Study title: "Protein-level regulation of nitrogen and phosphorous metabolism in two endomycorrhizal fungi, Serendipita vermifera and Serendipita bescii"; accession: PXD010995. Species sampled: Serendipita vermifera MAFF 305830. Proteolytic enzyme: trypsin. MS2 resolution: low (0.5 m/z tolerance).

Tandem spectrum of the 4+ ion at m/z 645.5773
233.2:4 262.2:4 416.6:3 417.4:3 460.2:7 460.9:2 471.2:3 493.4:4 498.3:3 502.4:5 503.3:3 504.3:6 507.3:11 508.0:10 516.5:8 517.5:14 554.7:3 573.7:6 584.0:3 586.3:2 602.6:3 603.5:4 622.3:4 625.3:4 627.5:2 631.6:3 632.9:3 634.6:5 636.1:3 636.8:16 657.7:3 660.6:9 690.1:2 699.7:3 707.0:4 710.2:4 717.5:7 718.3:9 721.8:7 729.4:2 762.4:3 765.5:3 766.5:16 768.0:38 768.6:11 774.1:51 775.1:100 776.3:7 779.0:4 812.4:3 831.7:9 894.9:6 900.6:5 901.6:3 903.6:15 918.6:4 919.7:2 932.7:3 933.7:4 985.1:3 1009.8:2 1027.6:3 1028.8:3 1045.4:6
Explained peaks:
mz,ion
233.2,a_2
507.3,b_9-H2O 2+
516.5,b_9 2+
660.6,y_12 2+
718.3,y_13 2+
768.0,y_21-H2O 3+
774.1,y_21 3+
775.1,y_14 2+
812.4,y_7
831.7,y_15 2+
903.6,y_17 2+
918.6,b_8
919.7,b_8 isotope
985.1,y_18 2+
Proposed sequence: FIRPPYGSINDATATYIQQ(deam)THGK
Conf.: toss-up
Also possible: FIRPPYGSINDATATYIQ(deam)QTHGK - toss-up; FIRPPYGSIN(deam)DATATYIQQTHGK - long shot
The site of the modification is ambiguous.
Protein: Carbohydrate-binding module family 50 protein (M408DRAFT_236138, A0A0C2X035) | Taxon: Serendipita vermifera | Precursor neutral mass: 2578.280 Da